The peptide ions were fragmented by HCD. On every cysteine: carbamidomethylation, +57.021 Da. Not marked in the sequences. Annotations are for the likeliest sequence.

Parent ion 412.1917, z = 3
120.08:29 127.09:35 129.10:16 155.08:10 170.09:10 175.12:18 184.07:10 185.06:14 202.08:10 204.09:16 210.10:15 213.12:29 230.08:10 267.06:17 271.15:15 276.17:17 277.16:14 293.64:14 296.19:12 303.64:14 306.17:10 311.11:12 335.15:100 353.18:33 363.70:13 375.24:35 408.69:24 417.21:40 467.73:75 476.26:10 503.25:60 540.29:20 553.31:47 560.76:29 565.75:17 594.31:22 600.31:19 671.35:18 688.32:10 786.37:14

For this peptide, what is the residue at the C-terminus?
R, that is, arginine.

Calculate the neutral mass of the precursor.
Neutral mass: 1233.553 Da; formula: (m/z − 1.00728) × 3.

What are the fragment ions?
175.12 → y1
335.15 → y2
303.64 → y4(2+)
353.18 → y5(2+)
417.21 → y6(2+)
467.73 → y7(2+)
503.25 → y8(2+)
560.76 → y9(2+)
230.08 → b2
688.32 → y5-NH3
408.69 → y6-NH3(2+)
202.08 → a2

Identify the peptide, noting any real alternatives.
NDATQVRDCR
Estimated probability: 99%
Alternative assignments: none found

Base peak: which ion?
The peak at m/z 335.15 comes from y2, that is, the last 2 residues (CR), charge 1+.

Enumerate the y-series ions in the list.
y1, y2, y4, y5, y6, y7, y8 and y9.

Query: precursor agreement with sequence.
The mass error is +1.0 ppm, as the calculated m/z is 412.1913.

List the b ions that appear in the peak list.
b2.